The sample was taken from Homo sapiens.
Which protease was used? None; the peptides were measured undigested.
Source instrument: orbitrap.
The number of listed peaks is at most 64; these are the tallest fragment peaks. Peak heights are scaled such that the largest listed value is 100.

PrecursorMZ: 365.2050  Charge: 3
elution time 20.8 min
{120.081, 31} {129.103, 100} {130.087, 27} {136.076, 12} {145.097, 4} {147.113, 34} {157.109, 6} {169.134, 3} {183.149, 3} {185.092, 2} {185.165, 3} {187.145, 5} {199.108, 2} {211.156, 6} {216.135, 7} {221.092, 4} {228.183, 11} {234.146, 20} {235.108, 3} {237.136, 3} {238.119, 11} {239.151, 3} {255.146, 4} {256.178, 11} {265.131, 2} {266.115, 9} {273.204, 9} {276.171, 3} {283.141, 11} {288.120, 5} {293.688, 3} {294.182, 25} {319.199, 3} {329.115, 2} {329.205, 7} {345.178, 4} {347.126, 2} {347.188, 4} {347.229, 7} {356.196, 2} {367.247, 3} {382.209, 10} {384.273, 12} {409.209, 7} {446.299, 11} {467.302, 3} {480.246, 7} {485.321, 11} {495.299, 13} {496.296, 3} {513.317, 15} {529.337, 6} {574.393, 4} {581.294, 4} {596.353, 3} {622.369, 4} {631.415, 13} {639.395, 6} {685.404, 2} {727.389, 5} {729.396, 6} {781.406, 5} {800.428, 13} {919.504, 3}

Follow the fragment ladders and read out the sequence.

The precursor at m/z 365.2050 with charge 3+ has a neutral mass of 1092.593 Da.

y ions, from the C-terminus, starting at water plus a proton (19.018):
y1 147.113: +128.095 = K
y2 294.182: +147.069 = F
y3 409.209: +115.027 = D
y4 480.246: +71.037 = A
y5 581.294: +101.048 = T
Beyond the last y ion, up to the whole peptide (MH+): 512.31 = a gap of unknown composition

b ions, from the N-terminus, starting at a proton (1.007):
b2 256.178: +255.171 = a gap, perhaps R + V
b3 384.273: +128.095 = K
b4 513.317: +129.044 = E
b6 685.404: +172.087 = a gap, perhaps A + T
b7 800.428: +115.024 = D
How far from the last b ion to MH+ minus water? 275.16 = a gap, perhaps F + K

These steps get as far as {255.171}KETADFK, leaving the gaps open.

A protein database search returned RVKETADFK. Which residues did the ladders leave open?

255.171 = RV (calculated 255.170)
The whole peptide comes to 1092.593 Da, against 1092.593 measured.

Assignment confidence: 99%
Peak labels: Imm-F at 120.081 | y1-H2O at 129.103 | y1-NH3 at 130.087 | y1 at 147.113 | a2 at 228.183 | b2-NH3 at 239.151 | b2 at 256.178 | y2-H2O at 276.171 | internal TAD at 288.120 | y2 at 294.182 | b3-NH3 at 367.247 | b3 at 384.273 | y3 at 409.209 | y4 at 480.246 | a4 at 485.321 | b4 at 513.317 | y5 at 581.294 | b5-H2O at 596.353 | b6 at 685.404 | b7 at 800.428